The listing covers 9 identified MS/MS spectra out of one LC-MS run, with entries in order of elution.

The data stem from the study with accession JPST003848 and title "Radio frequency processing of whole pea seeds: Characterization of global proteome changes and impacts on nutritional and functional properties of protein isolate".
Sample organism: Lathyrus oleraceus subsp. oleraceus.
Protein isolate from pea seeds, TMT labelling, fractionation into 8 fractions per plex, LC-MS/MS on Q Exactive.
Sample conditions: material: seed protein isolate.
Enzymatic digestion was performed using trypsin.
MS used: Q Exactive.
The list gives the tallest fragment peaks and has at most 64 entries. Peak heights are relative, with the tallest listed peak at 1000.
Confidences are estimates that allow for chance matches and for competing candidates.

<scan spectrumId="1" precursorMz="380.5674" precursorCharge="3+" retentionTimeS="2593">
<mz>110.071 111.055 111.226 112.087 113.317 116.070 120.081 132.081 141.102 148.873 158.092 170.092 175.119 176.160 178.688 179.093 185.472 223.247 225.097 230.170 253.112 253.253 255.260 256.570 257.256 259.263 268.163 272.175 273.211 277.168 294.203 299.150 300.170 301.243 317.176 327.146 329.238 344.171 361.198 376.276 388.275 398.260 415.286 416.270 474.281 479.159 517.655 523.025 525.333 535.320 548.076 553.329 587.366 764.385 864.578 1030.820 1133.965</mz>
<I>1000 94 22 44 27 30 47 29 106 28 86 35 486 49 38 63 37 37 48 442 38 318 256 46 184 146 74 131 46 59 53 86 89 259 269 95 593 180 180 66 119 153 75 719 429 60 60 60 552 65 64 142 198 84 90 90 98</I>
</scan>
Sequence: [+229.1629]-VSHLLWR
Certainty: secure
Mods: a TMT 6/10/11-plex tag on the N-terminus | Error: -0.9 ppm | Share of listed intensity explained: 67% | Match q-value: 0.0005 | Precursor neutral mass: 1138.680 Da | Order taken from the database: none
Matched peaks: 110.071 is H immonium | 112.087 is R-NH3 immonium | 158.092 is y1-NH3 | 175.119 is y1 | 225.097 is internal-SH | 230.170 is intact tag | 268.163 is b3-H2O²⁺ | 272.175 is internal-LW-CO | 277.168 is b3²⁺ | 300.170 is internal-LW | 301.243 is a1 | 329.238 is b1 | 344.171 is y2-NH3 | 361.198 is y2 | 388.275 is a2 | 398.260 is b2-H2O | 416.270 is b2 | 474.281 is y3 | 525.333 is a3 | 535.320 is b3-H2O | 553.329 is b3 | 587.366 is y4

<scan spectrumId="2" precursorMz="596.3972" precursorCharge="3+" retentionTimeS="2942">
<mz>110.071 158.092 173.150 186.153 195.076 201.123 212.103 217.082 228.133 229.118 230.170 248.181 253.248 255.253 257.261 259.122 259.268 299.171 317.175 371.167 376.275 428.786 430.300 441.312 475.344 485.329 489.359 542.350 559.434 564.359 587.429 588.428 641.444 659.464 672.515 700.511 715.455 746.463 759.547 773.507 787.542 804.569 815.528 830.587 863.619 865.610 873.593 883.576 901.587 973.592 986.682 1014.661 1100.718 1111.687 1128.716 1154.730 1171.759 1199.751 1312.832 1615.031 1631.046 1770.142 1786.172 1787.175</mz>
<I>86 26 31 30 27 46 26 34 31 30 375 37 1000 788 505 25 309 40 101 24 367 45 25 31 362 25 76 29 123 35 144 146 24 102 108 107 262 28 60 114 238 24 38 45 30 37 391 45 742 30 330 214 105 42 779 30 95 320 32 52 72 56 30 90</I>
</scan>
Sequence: [+229.1629]-K[+229.1629]ISNINAIVK[+229.1629]
Certainty: secure
Mods: a TMT 6/10/11-plex tag on the N-terminus, a TMT 6/10/11-plex tag on K1 and a TMT 6/10/11-plex tag on K10 | Error: +2.7 ppm | Share of listed intensity explained: 57% | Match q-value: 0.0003 | Precursor neutral mass: 1786.170 Da | Order taken from the database: none
Matched peaks: 201.123 is internal-IS | 228.133 is internal-NI | 230.170 is intact tag | 299.171 is internal-INA | 376.275 is y1 | 475.344 is y2 | 559.434 is a1 | 587.429 is b1 | 588.428 is y3 | 659.464 is y4 | 672.515 is a2 | 700.511 is b2 | 759.547 is a3 | 773.507 is y5 | 787.542 is b3 | 873.593 is a4 | 883.576 is b4-H2O | 901.587 is b4 | 986.682 is a5 | 1014.661 is b5 | 1100.718 is a6 | 1111.687 is b6-NH3 | 1128.716 is b6 | 1171.759 is a7 | 1199.751 is b7 | 1312.832 is b8 | 1787.175 is precursor

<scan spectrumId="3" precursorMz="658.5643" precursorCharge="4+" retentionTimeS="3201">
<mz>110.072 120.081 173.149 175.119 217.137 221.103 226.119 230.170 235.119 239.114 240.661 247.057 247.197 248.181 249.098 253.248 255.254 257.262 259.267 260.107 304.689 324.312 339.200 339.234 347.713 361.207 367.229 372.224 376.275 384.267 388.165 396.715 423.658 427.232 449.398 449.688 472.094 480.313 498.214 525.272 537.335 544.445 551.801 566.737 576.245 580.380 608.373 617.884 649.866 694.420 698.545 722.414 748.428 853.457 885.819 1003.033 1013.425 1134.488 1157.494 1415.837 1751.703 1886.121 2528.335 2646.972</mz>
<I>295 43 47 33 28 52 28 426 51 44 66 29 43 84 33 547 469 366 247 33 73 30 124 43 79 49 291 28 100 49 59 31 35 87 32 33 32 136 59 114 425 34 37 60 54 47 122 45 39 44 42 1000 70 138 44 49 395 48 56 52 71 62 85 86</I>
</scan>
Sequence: [+229.1629]-HLGANMIQQMQHPC[+45.9877]NQC[+45.9877]K[+229.1629]
Certainty: probable
Precursor neutral mass: 2630.228 Da
Matched peaks: 110.072 is H immonium | 230.170 is intact tag | 235.119 is internal-HP | 240.661 is b2²⁺ | 247.057 is internal-PC[+45.9877] | 260.107 is internal-QM | 304.689 is b4²⁺ | 339.234 is a1 | 367.229 is b1 | 376.275 is y1 | 388.165 is internal-QQM | 427.232 is b6²⁺ | 480.313 is b2 | 525.272 is y2 | 537.335 is b3 | 580.380 is a4 | 608.373 is b4 | 694.420 is a5 | 722.414 is b5 | 853.457 is b6 | 1013.425 is y6

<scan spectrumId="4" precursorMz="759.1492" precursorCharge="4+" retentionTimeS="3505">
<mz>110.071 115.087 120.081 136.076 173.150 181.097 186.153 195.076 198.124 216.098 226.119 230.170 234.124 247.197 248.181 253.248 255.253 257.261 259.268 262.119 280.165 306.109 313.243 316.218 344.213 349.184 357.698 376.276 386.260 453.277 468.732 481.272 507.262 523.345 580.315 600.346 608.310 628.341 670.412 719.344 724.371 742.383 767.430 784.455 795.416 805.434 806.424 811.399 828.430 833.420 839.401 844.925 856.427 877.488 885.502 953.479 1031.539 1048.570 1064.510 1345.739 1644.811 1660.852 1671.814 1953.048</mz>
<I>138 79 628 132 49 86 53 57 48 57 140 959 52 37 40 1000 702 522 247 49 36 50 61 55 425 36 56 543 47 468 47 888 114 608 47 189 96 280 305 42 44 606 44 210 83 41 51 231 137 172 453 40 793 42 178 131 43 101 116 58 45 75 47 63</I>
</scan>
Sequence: [+229.1629]-NHFNNPQTC[+45.9877]K[+229.1629]PTVYTNFFK[+229.1629]
Certainty: probable
Precursor neutral mass: 3032.568 Da
Matched peaks: 110.071 is H immonium | 120.081 is F immonium | 136.076 is Y immonium | 198.124 is internal-PQ-CO | 216.098 is internal-TN | 226.119 is internal-PQ | 230.170 is intact tag | 234.124 is internal-FN-CO | 262.119 is internal-FN | 316.218 is a1 | 344.213 is b1 | 376.276 is y1 | 453.277 is a2 | 468.732 is b6-NH3²⁺ | 481.272 is b2 | 507.262 is internal-C[+45.9877]K[+229.1629] | 523.345 is y2 | 600.346 is a3 | 608.310 is internal-TC[+45.9877]K[+229.1629] | 628.341 is b3 | 670.412 is y3 | 724.371 is b4-H2O | 742.383 is b4 | 767.430 is y4-NH3 | 784.455 is y4 | 828.430 is a5 | 833.420 is internal-PQTC[+45.9877]K[+229.1629] | 839.401 is b5-NH3 | 844.925 is b10²⁺ | 856.427 is b5 | 885.502 is y5 | 953.479 is b6 | 1031.539 is y6-NH3 | 1048.570 is y6 | 1064.510 is b7-NH3 | 1345.739 is y9 | 1671.814 is b10-NH3 | 1953.048 is y12

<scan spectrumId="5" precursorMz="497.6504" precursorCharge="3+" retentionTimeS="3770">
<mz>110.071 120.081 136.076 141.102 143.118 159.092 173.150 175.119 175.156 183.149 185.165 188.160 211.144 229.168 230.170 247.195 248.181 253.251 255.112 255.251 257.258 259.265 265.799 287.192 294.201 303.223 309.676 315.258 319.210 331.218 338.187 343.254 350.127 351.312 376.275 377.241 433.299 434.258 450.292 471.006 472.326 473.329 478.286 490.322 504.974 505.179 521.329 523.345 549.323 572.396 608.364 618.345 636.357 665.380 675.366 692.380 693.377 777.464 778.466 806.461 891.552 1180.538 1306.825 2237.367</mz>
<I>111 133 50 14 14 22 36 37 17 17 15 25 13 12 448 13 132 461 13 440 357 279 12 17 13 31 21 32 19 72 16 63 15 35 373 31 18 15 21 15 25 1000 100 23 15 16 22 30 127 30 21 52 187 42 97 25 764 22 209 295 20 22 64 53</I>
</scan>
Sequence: [+229.1629]-TFASGILVPK[+229.1629]
Certainty: secure
Mods: a TMT 6/10/11-plex tag on the N-terminus and a TMT 6/10/11-plex tag on K10 | Error: +1.3 ppm | Share of listed intensity explained: 60% | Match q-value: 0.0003 | Precursor neutral mass: 1489.929 Da | Order taken from the database: none
Matched peaks: 120.081 is F immonium | 230.170 is intact tag | 303.223 is a1 | 331.218 is b1 | 376.275 is y1 | 450.292 is a2 | 473.329 is y2 | 478.286 is b2 | 521.329 is a3 | 549.323 is b3 | 572.396 is y3 | 608.364 is a4 | 618.345 is b4-H2O | 636.357 is b4 | 665.380 is a5 | 675.366 is b5-H2O | 693.377 is b5 | 778.466 is a6 | 806.461 is b6

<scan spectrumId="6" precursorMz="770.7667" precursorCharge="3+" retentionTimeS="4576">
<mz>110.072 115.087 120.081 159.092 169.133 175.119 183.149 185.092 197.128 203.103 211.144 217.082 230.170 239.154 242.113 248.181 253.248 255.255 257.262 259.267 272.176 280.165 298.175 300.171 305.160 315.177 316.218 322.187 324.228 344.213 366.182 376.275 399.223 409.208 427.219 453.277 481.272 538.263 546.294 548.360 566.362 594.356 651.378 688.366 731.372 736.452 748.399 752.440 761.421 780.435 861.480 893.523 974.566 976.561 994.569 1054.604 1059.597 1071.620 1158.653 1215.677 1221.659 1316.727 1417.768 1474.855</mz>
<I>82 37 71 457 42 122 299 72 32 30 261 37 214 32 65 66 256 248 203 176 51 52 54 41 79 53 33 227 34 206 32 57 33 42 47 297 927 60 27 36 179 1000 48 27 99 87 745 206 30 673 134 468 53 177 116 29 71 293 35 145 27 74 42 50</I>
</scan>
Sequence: [+229.1629]-NHLWLTTGSPLIPLSEFR
Certainty: secure
Mods: a TMT 6/10/11-plex tag on the N-terminus | Error: +2.1 ppm | Share of listed intensity explained: 83% | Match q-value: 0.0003 | Precursor neutral mass: 2309.278 Da | Order taken from the database: P13-L14, S15-E16
Matched peaks: 110.072 is H immonium | 120.081 is F immonium | 159.092 is W immonium | 175.119 is y1 | 183.149 is internal-PL-CO | 185.092 is internal-SP | 203.103 is internal-TT | 211.144 is internal-PL | 217.082 is internal-SE | 230.170 is intact tag | 242.113 is internal-GSP | 272.176 is internal-LW-CO | 280.165 is internal-SPL-H2O | 298.175 is internal-SPL | 300.171 is internal-LW | 305.160 is y2-NH3 | 316.218 is a1 | 322.187 is y2 | 324.228 is internal-PLI | 344.213 is b1 | 427.219 is internal-PLSE | 453.277 is a2 | 481.272 is b2 | 538.263 is y4 | 566.362 is a3 | 594.356 is b3 | 731.372 is y6-NH3 | 748.399 is y6 | 752.440 is a4 | 780.435 is b4 | 861.480 is y7 | 893.523 is b5 | 974.566 is y8 | 976.561 is b6-H2O | 994.569 is b6 | 1071.620 is y9 | 1158.653 is y10 | 1215.677 is y11 | 1221.659 is b9-H2O | 1316.727 is y12 | 1417.768 is y13

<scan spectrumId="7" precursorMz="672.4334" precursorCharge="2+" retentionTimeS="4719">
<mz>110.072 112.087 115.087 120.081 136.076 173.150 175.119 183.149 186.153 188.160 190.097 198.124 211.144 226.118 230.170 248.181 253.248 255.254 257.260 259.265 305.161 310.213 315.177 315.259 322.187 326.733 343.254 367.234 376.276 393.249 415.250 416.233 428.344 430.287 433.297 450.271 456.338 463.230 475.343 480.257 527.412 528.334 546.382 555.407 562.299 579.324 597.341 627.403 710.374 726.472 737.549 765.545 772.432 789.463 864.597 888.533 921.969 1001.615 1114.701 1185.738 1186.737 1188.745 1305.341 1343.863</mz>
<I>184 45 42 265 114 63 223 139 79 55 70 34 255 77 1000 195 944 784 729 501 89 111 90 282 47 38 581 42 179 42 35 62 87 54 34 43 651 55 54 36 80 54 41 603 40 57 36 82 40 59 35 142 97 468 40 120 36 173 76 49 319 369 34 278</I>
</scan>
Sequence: [+229.1629]-LLVPLVGTFR
Certainty: secure
Mods: a TMT 6/10/11-plex tag on the N-terminus | Error: -1.3 ppm | Share of listed intensity explained: 48% | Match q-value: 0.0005 | Precursor neutral mass: 1342.852 Da | Order taken from the database: P4-L5, G7-T8
Matched peaks: 112.087 is R-NH3 immonium | 120.081 is F immonium | 175.119 is y1 | 230.170 is intact tag | 305.161 is y2-NH3 | 310.213 is internal-LVP | 315.259 is a1 | 322.187 is y2 | 343.254 is b1 | 367.234 is internal-PLVG | 428.344 is a2 | 456.338 is b2 | 463.230 is y4-NH3 | 480.257 is y4 | 527.412 is a3 | 555.407 is b3 | 562.299 is y5-NH3 | 579.324 is y5 | 737.549 is a5 | 765.545 is b5 | 772.432 is y7-NH3 | 789.463 is y7 | 888.533 is y8 | 1001.615 is y9 | 1343.863 is precursor

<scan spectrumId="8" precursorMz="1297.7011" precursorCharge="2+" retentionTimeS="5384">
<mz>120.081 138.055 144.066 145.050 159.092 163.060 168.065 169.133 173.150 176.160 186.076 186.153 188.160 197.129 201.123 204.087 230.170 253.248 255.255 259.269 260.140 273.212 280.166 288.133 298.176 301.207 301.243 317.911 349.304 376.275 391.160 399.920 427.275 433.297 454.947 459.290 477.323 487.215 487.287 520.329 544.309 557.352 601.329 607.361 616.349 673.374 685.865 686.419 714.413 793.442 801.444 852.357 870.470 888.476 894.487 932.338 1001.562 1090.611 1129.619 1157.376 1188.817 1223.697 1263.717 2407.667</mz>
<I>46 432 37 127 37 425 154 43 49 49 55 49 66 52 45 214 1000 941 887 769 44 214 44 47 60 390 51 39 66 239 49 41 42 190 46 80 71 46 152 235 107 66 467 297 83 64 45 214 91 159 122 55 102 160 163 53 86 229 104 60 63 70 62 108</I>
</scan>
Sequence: [+229.1629]-AWGGISSLQFDLPVTWSSGK[+229.1629]
Certainty: secure
Mods: a TMT 6/10/11-plex tag on the N-terminus and a TMT 6/10/11-plex tag on K20 | Error: -2.7 ppm | Share of listed intensity explained: 47% | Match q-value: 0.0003 | Precursor neutral mass: 2593.388 Da | Order taken from the database: F10-L12, P13-V14
Matched peaks: 120.081 is F immonium | 159.092 is W immonium | 230.170 is intact tag | 273.212 is a1 | 280.166 is internal-PVT-H2O | 298.176 is internal-PVT | 301.207 is b1 | 376.275 is y1 | 391.160 is internal-QFD | 433.297 is y2 | 459.290 is a2 | 487.287 is b2 | 520.329 is y3 | 544.309 is b3 | 601.329 is b4 | 607.361 is y4 | 686.419 is a5 | 714.413 is b5 | 793.442 is y5 | 801.444 is b6 | 870.470 is b7-H2O | 888.476 is b7 | 894.487 is y6 | 1001.562 is b8 | 1090.611 is y8 | 1129.619 is b9

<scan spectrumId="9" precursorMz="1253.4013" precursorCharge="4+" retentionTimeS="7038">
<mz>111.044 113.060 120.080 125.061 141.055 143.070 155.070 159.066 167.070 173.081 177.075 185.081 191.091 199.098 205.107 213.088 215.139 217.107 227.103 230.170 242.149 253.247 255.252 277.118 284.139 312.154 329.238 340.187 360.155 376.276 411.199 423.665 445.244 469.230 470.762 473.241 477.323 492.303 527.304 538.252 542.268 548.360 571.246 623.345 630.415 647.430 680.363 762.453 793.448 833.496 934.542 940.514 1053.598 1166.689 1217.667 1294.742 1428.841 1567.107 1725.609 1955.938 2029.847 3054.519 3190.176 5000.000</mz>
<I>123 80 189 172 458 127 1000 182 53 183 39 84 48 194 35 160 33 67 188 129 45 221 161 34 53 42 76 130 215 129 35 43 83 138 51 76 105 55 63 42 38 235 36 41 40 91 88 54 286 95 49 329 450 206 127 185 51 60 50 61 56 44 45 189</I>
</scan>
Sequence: [+229.1629]-VYMGLFLLQPEIESLFETLQPDFIVTDMFFPWTADVATK[+229.1629]
Certainty: probable
Mods: a TMT 6/10/11-plex tag on the N-terminus and a TMT 6/10/11-plex tag on K39 | Error: -3.4 ppm | Share of listed intensity explained: 42% | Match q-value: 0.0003 | Precursor neutral mass: 5009.576 Da | Order taken from the database: P10-F30, P31-W32
Matched peaks: 120.080 is F immonium | 230.170 is intact tag | 329.238 is b1 | 340.187 is internal-PEI | 360.155 is internal-PDF | 376.276 is y1 | 469.230 is internal-PEIE | 473.241 is internal-PDFI | 477.323 is y2 | 492.303 is b2 | 548.360 is y3 | 623.345 is b3 | 647.430 is y4 | 680.363 is b4 | 762.453 is y5 | 793.448 is b5 | 833.496 is y6 | 934.542 is y7 | 940.514 is b6 | 1053.598 is b7 | 1166.689 is b8 | 1217.667 is y9 | 1294.742 is b9